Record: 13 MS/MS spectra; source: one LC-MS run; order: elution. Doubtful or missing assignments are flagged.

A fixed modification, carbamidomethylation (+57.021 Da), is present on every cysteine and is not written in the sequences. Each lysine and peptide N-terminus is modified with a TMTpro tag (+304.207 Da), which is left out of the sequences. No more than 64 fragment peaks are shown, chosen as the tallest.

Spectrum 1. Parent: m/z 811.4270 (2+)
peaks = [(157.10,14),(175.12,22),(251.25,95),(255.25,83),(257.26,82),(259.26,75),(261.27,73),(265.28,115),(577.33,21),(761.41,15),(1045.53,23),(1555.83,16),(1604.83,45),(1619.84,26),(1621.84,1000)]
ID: SANPSPSSSALGSR - 60%; or something unlisted - 40%
Fragment ions: 175.12 [y1], 577.33 [b3], 761.41 [b5], 1045.53 [y11], 1621.84 [p]

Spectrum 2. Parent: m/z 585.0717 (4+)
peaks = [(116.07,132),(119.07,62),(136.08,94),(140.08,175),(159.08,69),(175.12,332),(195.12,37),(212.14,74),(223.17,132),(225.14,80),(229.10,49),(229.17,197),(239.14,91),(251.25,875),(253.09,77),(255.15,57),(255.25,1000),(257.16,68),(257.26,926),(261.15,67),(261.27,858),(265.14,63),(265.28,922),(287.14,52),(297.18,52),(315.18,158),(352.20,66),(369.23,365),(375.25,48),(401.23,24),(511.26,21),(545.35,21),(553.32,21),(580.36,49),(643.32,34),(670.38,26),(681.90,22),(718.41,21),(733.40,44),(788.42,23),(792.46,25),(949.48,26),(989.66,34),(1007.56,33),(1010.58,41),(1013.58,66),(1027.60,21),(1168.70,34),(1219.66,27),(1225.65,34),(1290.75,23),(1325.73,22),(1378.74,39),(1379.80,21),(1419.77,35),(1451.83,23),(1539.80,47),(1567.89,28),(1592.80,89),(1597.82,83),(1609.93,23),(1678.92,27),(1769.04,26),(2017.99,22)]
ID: RLKEEDTSAGTGDPPR - 90%
Fragment ions: 175.12 [y1], 255.15 [y2-17], 352.20 [y3-17], 369.23 [y3], 681.90 [b6-17^2], 1379.80 [b6], 1567.89 [b8], 1678.92 [b10-17]

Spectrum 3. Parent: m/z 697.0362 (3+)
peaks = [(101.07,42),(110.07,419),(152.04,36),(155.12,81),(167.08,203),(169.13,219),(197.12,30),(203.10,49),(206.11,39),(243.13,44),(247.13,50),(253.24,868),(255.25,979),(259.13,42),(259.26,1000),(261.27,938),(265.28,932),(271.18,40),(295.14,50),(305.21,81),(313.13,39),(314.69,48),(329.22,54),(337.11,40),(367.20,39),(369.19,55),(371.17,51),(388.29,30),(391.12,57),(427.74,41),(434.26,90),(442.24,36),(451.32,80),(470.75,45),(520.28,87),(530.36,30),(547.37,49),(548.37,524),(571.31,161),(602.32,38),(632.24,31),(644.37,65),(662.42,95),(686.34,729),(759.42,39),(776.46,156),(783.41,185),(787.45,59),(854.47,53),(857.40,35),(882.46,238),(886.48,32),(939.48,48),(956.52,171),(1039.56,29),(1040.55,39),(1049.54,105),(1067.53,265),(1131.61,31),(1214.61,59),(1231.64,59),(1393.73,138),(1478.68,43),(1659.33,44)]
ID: EHDPVGQM(ox)VNNPK - 99%
Fragment ions: 110.07 [immonium H], 305.21 [tag ion], 434.26 [b1], 451.32 [y1], 530.36 [y2-18], 548.37 [y2], 571.31 [b2], 662.42 [y3], 686.34 [b3], 776.46 [y4], 854.47 [a5], 882.46 [b5], 939.48 [b6], 1049.54 [b7-18], 1067.53 [b7]

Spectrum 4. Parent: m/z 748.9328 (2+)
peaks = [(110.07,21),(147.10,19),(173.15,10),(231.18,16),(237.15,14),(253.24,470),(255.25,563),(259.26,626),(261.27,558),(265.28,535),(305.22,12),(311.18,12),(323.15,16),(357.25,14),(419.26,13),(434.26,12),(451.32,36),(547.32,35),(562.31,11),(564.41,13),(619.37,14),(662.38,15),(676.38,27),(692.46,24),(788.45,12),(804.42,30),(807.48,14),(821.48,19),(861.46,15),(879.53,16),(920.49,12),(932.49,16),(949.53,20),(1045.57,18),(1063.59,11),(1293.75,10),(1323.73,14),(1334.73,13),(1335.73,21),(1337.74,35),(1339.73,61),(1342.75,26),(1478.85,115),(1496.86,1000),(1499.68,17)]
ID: ELEGQGGAK - 90%
Fragment ions: 434.26 [b1], 451.32 [y1], 619.37 [y4-17], 676.38 [b3], 821.48 [y6], 861.46 [b5], 1063.59 [y8], 1496.86 [p]

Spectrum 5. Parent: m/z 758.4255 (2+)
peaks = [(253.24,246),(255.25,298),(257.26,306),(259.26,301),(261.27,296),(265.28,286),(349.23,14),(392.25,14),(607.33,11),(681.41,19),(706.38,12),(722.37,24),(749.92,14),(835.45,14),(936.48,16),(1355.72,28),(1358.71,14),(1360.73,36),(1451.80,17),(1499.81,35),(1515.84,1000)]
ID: SSQDITEK - 90%
Fragment ions: 392.25 [b1], 607.33 [b3], 681.41 [y3], 722.37 [b4], 749.92 [p-17^2], 835.45 [b5], 1515.84 [p]

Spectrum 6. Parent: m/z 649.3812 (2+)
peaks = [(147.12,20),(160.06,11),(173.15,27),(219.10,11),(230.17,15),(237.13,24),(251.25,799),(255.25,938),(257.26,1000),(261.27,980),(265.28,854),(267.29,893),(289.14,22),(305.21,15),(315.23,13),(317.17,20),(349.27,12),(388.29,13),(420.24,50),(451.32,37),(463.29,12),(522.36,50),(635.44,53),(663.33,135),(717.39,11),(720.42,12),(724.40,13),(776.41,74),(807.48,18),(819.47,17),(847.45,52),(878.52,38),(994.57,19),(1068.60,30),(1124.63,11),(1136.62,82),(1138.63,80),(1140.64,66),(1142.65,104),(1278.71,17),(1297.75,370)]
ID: DAGDLAK - 90%
Fragment ions: 305.21 [tag ion], 420.24 [b1], 451.32 [y1], 522.36 [y2], 635.44 [y3], 663.33 [b4], 776.41 [b5], 847.45 [b6], 878.52 [y6], 1297.75 [p]

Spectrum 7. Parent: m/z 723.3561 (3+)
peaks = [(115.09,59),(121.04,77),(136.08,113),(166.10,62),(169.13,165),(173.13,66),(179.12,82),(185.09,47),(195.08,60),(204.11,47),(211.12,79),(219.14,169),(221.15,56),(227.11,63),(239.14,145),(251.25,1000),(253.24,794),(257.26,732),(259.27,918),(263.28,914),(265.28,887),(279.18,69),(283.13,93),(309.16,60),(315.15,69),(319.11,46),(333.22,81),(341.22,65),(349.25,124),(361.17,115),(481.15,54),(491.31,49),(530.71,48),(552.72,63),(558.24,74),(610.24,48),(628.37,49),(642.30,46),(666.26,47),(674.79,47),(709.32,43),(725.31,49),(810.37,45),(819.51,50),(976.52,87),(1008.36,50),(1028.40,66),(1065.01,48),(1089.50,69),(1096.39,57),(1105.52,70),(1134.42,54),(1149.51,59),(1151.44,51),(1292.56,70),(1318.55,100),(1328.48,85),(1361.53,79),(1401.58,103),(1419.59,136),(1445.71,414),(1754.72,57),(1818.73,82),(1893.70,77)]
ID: VSHQGYSPTTEFEEPR - 90%
Fragment ions: 136.08 [immonium Y], 491.31 [b2], 628.37 [b3], 976.52 [b6], 1105.52 [y9]

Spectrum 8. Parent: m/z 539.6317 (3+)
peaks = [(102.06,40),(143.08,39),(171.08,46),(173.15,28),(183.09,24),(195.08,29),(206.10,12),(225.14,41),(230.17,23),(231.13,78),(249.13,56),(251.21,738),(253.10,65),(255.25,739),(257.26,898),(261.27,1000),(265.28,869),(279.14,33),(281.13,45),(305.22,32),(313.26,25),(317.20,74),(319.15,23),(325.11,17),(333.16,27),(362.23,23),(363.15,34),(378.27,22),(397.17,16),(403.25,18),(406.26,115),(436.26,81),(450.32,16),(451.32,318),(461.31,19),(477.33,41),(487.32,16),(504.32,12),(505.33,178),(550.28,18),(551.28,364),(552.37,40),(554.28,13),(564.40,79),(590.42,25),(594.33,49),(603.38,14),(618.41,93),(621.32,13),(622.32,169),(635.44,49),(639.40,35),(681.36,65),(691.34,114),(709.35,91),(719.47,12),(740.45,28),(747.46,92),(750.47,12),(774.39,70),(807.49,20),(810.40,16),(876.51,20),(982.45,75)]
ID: MDASTGDAIK - 99%
Fragment ions: 305.22 [tag ion], 436.26 [b1], 451.32 [y1], 551.28 [b2], 564.40 [y2], 594.33 [a3], 618.41 [y3-17], 622.32 [b3], 635.44 [y3], 681.36 [a4], 691.34 [b4-18], 709.35 [b4], 750.47 [y4], 807.49 [y5], 810.40 [b5], 982.45 [b7]
Probably mixed in: TVLEETSTK (3+), giving 505.33 [b2], 552.37 [y2], 639.40 [y3], 740.45 [y4], 747.46 [b4], 876.51 [b5]

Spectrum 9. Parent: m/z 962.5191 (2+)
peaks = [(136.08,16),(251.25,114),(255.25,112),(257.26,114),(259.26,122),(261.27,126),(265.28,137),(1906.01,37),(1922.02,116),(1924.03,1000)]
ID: ETYYQGANLEK - 60%; or something unlisted - 40%
Fragment ions: 136.08 [immonium Y], 1924.03 [p]

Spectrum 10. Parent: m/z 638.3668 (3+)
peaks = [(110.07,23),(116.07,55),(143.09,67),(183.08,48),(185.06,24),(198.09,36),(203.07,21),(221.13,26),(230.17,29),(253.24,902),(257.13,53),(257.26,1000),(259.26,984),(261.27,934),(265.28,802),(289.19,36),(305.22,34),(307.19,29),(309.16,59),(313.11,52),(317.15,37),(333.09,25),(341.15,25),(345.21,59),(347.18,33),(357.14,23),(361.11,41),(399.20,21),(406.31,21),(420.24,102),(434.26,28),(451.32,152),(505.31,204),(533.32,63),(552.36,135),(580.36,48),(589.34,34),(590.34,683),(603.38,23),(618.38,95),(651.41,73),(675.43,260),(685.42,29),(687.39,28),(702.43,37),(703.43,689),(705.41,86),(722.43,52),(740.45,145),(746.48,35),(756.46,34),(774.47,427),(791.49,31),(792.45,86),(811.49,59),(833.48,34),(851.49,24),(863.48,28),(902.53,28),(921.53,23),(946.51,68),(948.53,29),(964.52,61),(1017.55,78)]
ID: EALSSATVQAAEK - 90%
Fragment ions: 434.26 [b1], 451.32 [y1], 580.36 [y2], 618.38 [b3], 651.41 [y3], 687.39 [b4-18], 705.41 [b4], 722.43 [y4], 792.45 [b5], 833.48 [y5-17], 863.48 [b6], 946.51 [b7-18], 964.52 [b7]
Probably mixed in: DLGLAQDSATSTK (3+), giving 552.36 [y2], 590.34 [b3], 703.43 [b4], 740.45 [y4], 774.47 [b5], 811.49 [y5], 1017.55 [b7]

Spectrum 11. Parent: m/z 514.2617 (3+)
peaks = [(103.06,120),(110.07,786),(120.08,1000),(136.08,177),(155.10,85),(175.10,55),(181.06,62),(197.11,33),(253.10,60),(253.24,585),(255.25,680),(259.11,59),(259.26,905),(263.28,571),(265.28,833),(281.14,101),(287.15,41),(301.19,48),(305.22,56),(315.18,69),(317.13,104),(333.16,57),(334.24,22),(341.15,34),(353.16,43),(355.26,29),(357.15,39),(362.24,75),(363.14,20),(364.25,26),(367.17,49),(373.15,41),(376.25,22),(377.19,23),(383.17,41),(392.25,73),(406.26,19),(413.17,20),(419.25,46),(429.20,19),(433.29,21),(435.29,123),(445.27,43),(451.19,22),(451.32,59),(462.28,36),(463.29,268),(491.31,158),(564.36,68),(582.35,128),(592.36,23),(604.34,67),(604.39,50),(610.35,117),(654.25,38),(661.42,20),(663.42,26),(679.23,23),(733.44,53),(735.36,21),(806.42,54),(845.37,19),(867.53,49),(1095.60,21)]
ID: EVSADMCGVIR - 45%; or something unlisted - 55%
Fragment ions: 305.22 [tag ion], 406.26 [a1], 592.36 [a3], 604.34 [y5], 735.36 [y6], 806.42 [b5]

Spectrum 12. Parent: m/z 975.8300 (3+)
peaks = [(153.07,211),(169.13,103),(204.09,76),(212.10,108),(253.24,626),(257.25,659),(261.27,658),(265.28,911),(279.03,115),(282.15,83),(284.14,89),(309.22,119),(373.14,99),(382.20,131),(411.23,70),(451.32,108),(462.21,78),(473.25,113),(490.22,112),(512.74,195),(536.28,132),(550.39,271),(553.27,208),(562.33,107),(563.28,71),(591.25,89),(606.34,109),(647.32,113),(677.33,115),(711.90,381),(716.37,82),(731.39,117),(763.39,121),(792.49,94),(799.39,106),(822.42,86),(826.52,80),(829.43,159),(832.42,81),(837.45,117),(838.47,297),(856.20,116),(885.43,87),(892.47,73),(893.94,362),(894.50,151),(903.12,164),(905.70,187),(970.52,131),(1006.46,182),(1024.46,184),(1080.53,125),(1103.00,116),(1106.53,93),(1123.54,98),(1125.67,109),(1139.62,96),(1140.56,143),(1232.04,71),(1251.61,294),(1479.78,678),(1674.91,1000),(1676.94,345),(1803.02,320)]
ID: ASGGGECTVQPVGPNAPDTFEVK - 90%
Fragment ions: 451.32 [y1], 550.39 [y2], 731.39 [y11-17^2], 763.39 [b6], 829.43 [y13-17^2], 1006.46 [b8-18], 1024.46 [b8], 1123.54 [b9], 1139.62 [y7], 1251.61 [b10], 1674.91 [y13]

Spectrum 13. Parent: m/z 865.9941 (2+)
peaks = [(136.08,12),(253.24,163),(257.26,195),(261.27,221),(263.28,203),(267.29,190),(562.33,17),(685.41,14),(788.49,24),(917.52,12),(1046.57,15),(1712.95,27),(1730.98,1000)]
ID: EQILEEFSK - 90%
Fragment ions: 562.33 [b2], 685.41 [y3], 788.49 [b4], 917.52 [b5], 1046.57 [b6], 1730.98 [p]

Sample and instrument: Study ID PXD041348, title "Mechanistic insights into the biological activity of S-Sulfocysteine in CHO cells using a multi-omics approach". Species sampled: Cricetulus griseus. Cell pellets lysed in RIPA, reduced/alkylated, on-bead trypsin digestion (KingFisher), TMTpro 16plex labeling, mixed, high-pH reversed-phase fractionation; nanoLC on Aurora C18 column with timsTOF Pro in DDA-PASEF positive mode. Experimental condition: run type: fraction series; strain: CHO-K1 GS; material: cells; extract: tryptic peptides, high pH reversed-phase fraction; fraction: fraction 2. Digested with trypsin. The instrument in this experiment was timsTOF Pro.